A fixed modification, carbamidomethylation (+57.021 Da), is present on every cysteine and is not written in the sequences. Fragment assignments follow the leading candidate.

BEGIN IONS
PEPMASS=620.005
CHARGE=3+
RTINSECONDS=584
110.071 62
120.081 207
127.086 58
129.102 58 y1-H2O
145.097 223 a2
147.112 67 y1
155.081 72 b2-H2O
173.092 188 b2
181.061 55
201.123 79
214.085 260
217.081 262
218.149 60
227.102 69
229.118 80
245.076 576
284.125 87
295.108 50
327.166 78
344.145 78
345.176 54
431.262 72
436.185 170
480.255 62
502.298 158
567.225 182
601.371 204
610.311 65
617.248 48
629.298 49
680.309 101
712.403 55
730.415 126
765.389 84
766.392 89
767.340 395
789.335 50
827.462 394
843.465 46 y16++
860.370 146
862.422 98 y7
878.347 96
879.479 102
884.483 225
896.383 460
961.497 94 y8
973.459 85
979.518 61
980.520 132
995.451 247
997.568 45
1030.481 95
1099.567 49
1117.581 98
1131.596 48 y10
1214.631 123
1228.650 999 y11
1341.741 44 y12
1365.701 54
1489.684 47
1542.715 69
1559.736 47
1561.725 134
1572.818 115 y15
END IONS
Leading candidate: TALGSSLPGLVNQTDKEK
Reliability: good
Elemental formula: C79H136N22O29
Backbone bonds with an ion: 8 of 17
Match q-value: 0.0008
Order taken from the database: T1-A2, G4-S6, G9-L10, N12-E17
Apparently also in the isolation window: GSVTFHCALGPEVANVAK, 3+, precursor 619.65. Ions: y2 218.15, b4 345.18, y4 431.26, y5 502.30, b7 789.34, y8 827.46, b8 860.37, y9 884.48, b9 973.46, y10 997.57, b10 1030.48

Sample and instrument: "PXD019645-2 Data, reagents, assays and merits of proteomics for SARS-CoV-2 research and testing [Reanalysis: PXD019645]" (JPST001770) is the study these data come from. Digestion was done with trypsin. MS used: Orbitrap Fusion Lumos.